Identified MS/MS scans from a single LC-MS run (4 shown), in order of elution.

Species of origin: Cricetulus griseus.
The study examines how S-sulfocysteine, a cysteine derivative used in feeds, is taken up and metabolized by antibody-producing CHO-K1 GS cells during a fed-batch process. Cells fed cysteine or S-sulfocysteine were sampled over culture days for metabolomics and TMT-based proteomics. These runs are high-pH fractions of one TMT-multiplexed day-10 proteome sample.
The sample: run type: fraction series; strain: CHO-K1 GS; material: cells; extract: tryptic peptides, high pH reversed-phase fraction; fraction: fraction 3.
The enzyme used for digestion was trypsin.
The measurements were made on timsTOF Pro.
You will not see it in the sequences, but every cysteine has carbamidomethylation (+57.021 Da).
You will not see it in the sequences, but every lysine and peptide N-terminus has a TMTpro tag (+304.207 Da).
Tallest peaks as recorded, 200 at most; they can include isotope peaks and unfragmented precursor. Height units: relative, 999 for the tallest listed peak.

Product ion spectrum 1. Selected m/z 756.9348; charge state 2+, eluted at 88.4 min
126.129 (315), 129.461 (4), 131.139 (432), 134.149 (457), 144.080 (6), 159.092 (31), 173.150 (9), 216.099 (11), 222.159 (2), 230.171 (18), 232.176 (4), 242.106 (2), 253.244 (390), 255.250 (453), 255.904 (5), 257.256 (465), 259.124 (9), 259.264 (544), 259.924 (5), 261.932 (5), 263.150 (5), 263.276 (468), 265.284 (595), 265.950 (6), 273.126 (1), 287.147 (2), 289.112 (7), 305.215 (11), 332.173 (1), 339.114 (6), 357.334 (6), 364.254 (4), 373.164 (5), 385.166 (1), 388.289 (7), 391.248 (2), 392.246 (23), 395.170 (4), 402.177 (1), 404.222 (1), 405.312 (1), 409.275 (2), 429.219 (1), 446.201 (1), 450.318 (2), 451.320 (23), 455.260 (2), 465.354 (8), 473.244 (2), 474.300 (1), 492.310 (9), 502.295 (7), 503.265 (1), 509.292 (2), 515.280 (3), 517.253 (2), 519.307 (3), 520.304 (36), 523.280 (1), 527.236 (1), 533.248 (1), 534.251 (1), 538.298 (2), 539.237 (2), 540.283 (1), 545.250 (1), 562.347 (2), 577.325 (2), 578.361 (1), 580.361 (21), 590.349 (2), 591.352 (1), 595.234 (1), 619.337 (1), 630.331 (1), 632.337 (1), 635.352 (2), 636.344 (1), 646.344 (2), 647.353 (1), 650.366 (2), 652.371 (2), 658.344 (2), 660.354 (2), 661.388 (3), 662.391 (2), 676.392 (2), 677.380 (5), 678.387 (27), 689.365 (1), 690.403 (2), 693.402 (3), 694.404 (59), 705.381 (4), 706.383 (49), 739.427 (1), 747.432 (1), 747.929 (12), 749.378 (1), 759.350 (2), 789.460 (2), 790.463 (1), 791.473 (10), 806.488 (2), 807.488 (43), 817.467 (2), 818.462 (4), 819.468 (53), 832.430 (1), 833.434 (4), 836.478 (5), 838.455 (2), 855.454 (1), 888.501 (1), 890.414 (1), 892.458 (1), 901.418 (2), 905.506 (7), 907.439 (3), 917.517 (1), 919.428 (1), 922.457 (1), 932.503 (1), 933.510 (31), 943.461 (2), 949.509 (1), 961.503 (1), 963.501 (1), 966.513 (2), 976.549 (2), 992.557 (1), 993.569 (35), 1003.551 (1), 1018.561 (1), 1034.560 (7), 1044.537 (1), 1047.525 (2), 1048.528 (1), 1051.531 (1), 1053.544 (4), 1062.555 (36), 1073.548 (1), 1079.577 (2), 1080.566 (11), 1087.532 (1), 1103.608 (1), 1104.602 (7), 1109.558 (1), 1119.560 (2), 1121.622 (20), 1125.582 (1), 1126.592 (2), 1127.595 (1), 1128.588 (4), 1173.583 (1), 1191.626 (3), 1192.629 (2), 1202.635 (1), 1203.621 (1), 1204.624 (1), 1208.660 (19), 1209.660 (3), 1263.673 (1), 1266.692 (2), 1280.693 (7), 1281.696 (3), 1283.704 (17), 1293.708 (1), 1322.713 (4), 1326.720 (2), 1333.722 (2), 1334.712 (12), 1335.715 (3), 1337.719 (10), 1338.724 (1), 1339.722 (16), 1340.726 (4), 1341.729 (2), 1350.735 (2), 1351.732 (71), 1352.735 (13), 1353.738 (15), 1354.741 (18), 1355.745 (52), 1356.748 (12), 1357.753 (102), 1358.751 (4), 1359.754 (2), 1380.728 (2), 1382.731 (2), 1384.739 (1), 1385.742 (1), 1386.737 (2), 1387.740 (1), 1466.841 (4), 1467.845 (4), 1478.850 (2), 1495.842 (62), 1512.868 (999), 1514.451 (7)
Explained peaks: 451.320 is y1; 580.361 is y2; 694.404 is y3; 807.488 is y4; 993.569 is y5; 1121.622 is y6; 392.246 is b1; 520.304 is b2; 706.383 is b3; 819.468 is b4; 933.510 is b5; 1062.555 is b6; 562.347 is y2-H2O; 676.392 is y3-H2O; 677.380 is y3-NH3; 976.549 is y5-NH3; 1103.608 is y6-H2O; 1104.602 is y6-NH3; 502.295 is b2-H2O; 1044.537 is b6-H2O; 364.254 is a1; 492.310 is a2; 678.387 is a3; 791.473 is a4; 1034.560 is a6; 747.929 is precursor-H2O²⁺; 1512.868 is precursor; 159.092 is immonium W; 305.215 is tag ion; 126.129 is reporter ion; 131.139 is reporter ion; 134.149 is reporter ion
Possible sequences: {"SQWLNEK": "strong, 90%"}
Cleavages seen: 6 of 6

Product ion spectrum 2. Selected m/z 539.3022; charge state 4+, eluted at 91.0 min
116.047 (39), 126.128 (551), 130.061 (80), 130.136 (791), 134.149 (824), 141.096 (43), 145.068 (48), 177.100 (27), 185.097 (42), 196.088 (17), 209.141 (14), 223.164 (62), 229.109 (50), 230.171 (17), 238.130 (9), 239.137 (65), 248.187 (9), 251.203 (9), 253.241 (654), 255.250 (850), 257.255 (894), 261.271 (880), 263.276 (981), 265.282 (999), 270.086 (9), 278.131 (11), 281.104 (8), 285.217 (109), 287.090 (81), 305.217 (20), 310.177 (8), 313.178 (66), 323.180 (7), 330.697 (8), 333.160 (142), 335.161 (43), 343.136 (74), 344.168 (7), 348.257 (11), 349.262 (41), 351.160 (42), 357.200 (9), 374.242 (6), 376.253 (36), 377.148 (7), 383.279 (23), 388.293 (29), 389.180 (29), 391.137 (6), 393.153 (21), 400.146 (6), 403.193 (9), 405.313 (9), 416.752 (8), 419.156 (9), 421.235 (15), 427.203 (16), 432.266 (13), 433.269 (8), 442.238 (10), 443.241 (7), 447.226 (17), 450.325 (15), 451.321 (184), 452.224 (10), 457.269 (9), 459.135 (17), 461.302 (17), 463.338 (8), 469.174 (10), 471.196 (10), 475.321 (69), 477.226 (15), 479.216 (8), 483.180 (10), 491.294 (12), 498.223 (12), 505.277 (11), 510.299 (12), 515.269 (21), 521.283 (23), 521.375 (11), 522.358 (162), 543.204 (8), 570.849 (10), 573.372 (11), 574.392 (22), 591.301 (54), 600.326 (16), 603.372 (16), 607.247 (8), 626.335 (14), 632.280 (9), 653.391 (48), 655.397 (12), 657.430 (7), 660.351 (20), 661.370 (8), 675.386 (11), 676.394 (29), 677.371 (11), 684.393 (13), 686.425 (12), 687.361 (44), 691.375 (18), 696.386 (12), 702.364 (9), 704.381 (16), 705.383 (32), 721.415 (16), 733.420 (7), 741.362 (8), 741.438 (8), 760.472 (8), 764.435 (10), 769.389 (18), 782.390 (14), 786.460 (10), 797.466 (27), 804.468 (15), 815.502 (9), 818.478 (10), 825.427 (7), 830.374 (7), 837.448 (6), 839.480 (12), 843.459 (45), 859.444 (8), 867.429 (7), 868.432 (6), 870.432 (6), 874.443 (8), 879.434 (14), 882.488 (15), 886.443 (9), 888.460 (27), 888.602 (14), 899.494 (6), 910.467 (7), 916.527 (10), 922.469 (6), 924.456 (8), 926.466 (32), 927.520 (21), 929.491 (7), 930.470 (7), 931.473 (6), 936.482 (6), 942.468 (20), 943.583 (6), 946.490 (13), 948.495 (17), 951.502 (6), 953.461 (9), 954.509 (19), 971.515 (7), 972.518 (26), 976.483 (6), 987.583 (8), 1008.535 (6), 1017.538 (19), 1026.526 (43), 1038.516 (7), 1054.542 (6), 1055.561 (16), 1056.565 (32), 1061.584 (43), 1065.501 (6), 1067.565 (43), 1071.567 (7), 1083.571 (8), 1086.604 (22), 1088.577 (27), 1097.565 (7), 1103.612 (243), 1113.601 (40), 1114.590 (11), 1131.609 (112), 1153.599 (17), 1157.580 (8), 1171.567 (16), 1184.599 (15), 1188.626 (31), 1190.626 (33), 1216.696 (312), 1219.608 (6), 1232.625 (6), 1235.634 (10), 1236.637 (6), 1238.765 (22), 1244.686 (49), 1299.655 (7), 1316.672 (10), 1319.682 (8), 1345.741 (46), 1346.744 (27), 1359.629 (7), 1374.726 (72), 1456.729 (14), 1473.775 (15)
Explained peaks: 451.321 is y1; 522.358 is y2; 653.391 is y3; 591.301 is b3; 704.381 is b4; 1131.609 is b8; 1244.686 is b9; 687.361 is b10²⁺; 764.435 is y4-NH3; 859.444 is y13-NH3²⁺; 843.459 is b5-NH3; 1113.601 is b8-H2O; 1114.590 is b8-NH3; 676.394 is a4; 1103.612 is a8; 1216.696 is a9; 126.128 is reporter ion; 130.136 is reporter ion; 134.149 is reporter ion
Possible sequences: {"DNGIRPSSLEQMAK": "strong, 90%"}
Cleavages seen: 8 of 13

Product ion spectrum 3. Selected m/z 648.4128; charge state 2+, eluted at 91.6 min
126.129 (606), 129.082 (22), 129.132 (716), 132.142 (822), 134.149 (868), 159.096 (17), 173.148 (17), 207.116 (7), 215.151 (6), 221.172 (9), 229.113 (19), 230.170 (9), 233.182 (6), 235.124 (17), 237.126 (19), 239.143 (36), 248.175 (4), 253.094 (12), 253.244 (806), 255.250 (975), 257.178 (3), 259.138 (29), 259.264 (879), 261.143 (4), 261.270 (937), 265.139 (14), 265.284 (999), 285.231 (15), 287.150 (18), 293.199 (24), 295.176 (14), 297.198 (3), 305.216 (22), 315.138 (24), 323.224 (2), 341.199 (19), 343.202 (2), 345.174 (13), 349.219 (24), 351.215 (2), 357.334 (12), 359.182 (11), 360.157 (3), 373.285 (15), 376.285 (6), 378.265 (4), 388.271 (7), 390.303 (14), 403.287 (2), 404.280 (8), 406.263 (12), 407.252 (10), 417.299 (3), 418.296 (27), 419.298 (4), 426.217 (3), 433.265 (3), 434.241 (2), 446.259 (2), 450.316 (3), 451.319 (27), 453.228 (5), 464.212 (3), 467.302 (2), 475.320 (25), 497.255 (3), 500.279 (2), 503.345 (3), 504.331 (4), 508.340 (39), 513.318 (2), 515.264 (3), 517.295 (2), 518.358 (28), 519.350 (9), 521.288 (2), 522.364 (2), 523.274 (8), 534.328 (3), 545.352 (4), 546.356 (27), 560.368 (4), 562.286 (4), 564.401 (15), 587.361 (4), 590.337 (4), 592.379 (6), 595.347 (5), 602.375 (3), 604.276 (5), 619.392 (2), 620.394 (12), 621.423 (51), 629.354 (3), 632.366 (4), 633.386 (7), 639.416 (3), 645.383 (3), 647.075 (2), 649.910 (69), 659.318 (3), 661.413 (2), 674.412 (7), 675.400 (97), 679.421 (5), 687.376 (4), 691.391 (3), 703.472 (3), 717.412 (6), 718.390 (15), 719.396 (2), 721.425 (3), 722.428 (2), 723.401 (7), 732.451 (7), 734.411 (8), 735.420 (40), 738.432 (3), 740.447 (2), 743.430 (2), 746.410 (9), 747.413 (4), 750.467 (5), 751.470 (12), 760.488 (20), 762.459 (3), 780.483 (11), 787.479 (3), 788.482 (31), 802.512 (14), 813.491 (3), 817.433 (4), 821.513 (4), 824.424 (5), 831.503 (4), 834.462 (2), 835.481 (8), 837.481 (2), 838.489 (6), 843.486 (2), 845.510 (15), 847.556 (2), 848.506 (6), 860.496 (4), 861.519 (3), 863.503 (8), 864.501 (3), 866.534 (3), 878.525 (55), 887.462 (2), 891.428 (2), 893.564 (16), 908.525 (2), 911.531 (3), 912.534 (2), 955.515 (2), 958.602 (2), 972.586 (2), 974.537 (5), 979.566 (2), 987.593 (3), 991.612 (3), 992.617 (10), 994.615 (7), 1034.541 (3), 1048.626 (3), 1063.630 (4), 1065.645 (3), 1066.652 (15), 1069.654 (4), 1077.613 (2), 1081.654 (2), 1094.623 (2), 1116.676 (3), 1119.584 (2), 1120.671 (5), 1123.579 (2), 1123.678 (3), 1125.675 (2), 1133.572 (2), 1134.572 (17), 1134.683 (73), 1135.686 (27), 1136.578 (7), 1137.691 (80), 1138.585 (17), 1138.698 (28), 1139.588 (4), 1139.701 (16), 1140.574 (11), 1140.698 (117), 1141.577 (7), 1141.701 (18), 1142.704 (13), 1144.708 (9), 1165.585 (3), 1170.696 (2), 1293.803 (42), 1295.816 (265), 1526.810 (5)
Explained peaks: 451.319 is y1; 508.340 is y2; 621.423 is y3; 750.467 is y4; 878.525 is y6; 418.296 is b1; 475.320 is b2; 546.356 is b3; 675.400 is b4; 788.482 is b5; 845.510 is b6; 732.451 is y4-H2O; 390.303 is a1; 518.358 is a3; 760.488 is a5; 1295.816 is precursor; 305.216 is tag ion; 126.129 is reporter ion; 129.132 is reporter ion; 132.142 is reporter ion; 134.149 is reporter ion; 419.298 is b1+i
Possible sequences: {"LGAELGK": "strong, 90%"}
Cleavages seen: 6 of 6

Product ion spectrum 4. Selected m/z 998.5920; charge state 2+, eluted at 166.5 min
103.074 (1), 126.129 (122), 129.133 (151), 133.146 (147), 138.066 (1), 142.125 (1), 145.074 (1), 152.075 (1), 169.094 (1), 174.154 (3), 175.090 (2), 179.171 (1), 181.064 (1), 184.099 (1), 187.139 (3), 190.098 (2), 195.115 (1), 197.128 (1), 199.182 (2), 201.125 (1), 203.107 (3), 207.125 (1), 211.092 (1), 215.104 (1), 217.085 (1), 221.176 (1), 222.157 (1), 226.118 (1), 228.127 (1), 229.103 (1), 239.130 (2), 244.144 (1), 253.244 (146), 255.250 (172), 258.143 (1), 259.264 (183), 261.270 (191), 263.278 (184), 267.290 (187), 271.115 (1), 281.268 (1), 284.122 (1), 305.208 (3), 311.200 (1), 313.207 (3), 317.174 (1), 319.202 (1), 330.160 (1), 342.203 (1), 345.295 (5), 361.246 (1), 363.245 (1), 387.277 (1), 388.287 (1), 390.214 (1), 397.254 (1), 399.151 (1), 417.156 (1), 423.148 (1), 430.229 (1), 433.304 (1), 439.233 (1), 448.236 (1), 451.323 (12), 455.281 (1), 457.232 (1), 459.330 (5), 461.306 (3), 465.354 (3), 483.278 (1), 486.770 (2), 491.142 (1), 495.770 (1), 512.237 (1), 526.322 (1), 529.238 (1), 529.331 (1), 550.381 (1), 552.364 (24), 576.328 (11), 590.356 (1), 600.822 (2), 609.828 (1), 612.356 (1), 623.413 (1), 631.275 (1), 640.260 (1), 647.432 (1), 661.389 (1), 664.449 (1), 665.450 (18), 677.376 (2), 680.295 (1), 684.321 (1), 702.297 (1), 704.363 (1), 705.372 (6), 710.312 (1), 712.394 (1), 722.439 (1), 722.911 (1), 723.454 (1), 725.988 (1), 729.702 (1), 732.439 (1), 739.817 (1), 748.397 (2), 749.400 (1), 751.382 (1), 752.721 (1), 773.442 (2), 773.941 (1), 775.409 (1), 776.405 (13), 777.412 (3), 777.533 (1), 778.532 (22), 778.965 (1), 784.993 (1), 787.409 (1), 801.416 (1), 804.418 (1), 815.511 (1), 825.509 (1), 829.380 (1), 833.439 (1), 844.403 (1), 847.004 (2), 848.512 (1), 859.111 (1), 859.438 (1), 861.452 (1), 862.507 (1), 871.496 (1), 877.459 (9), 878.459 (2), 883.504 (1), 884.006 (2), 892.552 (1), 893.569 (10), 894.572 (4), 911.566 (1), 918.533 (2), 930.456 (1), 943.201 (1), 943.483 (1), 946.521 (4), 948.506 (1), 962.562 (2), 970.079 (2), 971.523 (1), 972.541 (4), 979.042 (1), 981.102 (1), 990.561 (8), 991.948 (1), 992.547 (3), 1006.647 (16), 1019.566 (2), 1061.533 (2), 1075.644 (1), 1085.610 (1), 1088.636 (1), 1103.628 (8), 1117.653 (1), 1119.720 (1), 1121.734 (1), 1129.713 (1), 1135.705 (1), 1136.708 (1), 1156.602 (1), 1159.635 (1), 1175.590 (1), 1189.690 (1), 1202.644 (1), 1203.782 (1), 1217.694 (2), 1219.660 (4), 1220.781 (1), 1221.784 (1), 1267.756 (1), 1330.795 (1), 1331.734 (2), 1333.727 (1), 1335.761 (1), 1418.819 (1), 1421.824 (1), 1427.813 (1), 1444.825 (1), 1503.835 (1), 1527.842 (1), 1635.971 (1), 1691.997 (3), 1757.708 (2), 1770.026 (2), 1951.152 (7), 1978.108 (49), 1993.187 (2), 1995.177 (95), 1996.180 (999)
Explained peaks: 451.323 is y1; 552.364 is y2; 665.450 is y3; 778.532 is y4; 893.569 is y5; 1006.647 is y6; 1119.720 is y7; 1220.781 is y8; 461.306 is b2; 576.328 is b3; 705.372 is b4; 776.405 is b5; 877.459 is b6; 1103.628 is b8; 1331.734 is b10; 1444.825 is b11; 647.432 is y3-H2O; 859.438 is b6-H2O; 972.541 is b7-H2O; 1085.610 is b8-H2O; 1527.842 is b12-H2O; 433.304 is a2; 677.376 is a4; 1996.180 is precursor; 126.129 is reporter ion; 129.133 is reporter ion; 133.146 is reporter ion; 777.412 is b5+i; 878.459 is b6+i; 894.572 is y5+i; 1221.784 is y8+i
Possible sequences: {"GVDEATIIDILTK": "strong, 90%"}
Cleavages seen: 11 of 12